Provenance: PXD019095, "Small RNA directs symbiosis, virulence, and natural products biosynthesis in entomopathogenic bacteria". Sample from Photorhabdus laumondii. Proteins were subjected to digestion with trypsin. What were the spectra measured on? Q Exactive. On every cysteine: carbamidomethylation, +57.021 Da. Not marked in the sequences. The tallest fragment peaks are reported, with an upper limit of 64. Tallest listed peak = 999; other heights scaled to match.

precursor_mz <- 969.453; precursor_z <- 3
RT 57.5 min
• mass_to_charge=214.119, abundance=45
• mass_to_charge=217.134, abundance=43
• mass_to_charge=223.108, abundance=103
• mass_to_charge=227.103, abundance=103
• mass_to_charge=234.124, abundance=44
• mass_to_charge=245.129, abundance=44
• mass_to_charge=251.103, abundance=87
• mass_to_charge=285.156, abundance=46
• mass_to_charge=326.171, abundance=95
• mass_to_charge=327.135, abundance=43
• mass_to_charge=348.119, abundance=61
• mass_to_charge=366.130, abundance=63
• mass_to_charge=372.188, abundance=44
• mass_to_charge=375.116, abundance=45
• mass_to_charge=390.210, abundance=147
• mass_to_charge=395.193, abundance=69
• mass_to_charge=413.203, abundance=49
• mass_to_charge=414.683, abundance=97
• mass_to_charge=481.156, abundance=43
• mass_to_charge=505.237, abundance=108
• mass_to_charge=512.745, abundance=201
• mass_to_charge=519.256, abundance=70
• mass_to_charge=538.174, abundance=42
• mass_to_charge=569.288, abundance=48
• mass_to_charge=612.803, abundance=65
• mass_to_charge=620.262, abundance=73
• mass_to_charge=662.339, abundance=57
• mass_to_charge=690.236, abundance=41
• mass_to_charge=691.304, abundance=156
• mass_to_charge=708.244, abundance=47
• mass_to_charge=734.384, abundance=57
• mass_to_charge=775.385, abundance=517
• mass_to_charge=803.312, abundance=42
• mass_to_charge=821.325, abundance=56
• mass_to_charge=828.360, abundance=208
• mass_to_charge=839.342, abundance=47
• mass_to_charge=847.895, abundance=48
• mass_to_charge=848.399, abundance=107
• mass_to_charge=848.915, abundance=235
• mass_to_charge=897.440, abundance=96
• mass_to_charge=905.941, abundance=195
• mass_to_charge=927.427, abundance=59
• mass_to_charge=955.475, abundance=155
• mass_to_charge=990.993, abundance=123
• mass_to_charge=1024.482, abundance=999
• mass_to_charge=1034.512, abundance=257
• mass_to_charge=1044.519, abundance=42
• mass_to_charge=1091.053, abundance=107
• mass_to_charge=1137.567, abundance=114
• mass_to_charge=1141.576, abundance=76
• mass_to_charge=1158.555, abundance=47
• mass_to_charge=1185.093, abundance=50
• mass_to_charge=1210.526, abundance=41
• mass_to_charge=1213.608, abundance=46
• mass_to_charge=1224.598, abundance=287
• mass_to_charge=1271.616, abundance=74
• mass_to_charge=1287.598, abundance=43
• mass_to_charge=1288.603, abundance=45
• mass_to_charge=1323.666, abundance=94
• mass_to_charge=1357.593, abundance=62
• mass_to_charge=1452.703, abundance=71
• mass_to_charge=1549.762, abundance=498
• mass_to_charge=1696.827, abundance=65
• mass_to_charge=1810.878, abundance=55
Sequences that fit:
1. YSDN(deam)GSTLSAVNFPEVSLPVHADDTNR (prob. 99%)
PTMs: deamidation on N4
Chemical formula: C124H188N34O47
Calculated monoisotopic mass: 2905.3366 Da
Bonds covered: 23 of 26
From protein: D-3-phosphoglycerate dehydrogenase (serA, A0A6L9JLX6)
Order not fixed by the main ion series: Y1-S2, T25-R27
Fragment ions:
• mass_to_charge=214.119, abundance=45, ion=internal-VN
• mass_to_charge=217.134, abundance=43, ion=internal-FP-CO
• mass_to_charge=223.108, abundance=103, ion=a2
• mass_to_charge=227.103, abundance=103, ion=internal-PE
• mass_to_charge=234.124, abundance=44, ion=none
• mass_to_charge=245.129, abundance=44, ion=internal-FP
• mass_to_charge=251.103, abundance=87, ion=b2
• mass_to_charge=285.156, abundance=46, ion=internal-AVN
• mass_to_charge=326.171, abundance=95, ion=internal-PEV
• mass_to_charge=327.135, abundance=43, ion=none
• mass_to_charge=348.119, abundance=61, ion=b3-H2O
• mass_to_charge=366.130, abundance=63, ion=b3
• mass_to_charge=372.188, abundance=44, ion=internal-SAVN
• mass_to_charge=375.116, abundance=45, ion=internal-SDN(deam)G
• mass_to_charge=390.210, abundance=147, ion=y3
• mass_to_charge=395.193, abundance=69, ion=none
• mass_to_charge=413.203, abundance=49, ion=internal-PEVS
• mass_to_charge=414.683, abundance=97, ion=y7²⁺
• mass_to_charge=481.156, abundance=43, ion=b4
• mass_to_charge=505.237, abundance=108, ion=y4
• mass_to_charge=512.745, abundance=201, ion=y9²⁺
• mass_to_charge=519.256, abundance=70, ion=none
• mass_to_charge=538.174, abundance=42, ion=b5
• mass_to_charge=569.288, abundance=48, ion=y10²⁺
• mass_to_charge=612.803, abundance=65, ion=y11²⁺
• mass_to_charge=620.262, abundance=73, ion=y5
• mass_to_charge=662.339, abundance=57, ion=y12²⁺
• mass_to_charge=690.236, abundance=41, ion=none
• mass_to_charge=691.304, abundance=156, ion=y6
• mass_to_charge=708.244, abundance=47, ion=b7-H2O
• mass_to_charge=734.384, abundance=57, ion=none
• mass_to_charge=775.385, abundance=517, ion=y14²⁺
• mass_to_charge=803.312, abundance=42, ion=none
• mass_to_charge=821.325, abundance=56, ion=b8-H2O
• mass_to_charge=828.360, abundance=208, ion=y7
• mass_to_charge=839.342, abundance=47, ion=b8
• mass_to_charge=847.895, abundance=48, ion=none
• mass_to_charge=848.399, abundance=107, ion=none
• mass_to_charge=848.915, abundance=235, ion=y15²⁺
• mass_to_charge=897.440, abundance=96, ion=none
• mass_to_charge=905.941, abundance=195, ion=y16²⁺
• mass_to_charge=927.427, abundance=59, ion=y8
• mass_to_charge=955.475, abundance=155, ion=y17²⁺
• mass_to_charge=990.993, abundance=123, ion=y18²⁺
• mass_to_charge=1024.482, abundance=999, ion=y9
• mass_to_charge=1034.512, abundance=257, ion=y19²⁺
• mass_to_charge=1044.519, abundance=42, ion=none
• mass_to_charge=1091.053, abundance=107, ion=y20²⁺
• mass_to_charge=1137.567, abundance=114, ion=y10
• mass_to_charge=1141.576, abundance=76, ion=y21²⁺
• mass_to_charge=1158.555, abundance=47, ion=none
• mass_to_charge=1185.093, abundance=50, ion=y22²⁺
• mass_to_charge=1210.526, abundance=41, ion=b12
• mass_to_charge=1213.608, abundance=46, ion=y23²⁺
• mass_to_charge=1224.598, abundance=287, ion=y11
• mass_to_charge=1271.616, abundance=74, ion=none
• mass_to_charge=1287.598, abundance=43, ion=none
• mass_to_charge=1288.603, abundance=45, ion=none
• mass_to_charge=1323.666, abundance=94, ion=y12
• mass_to_charge=1357.593, abundance=62, ion=b13
• mass_to_charge=1452.703, abundance=71, ion=y13
• mass_to_charge=1549.762, abundance=498, ion=y14
• mass_to_charge=1696.827, abundance=65, ion=y15
• mass_to_charge=1810.878, abundance=55, ion=y16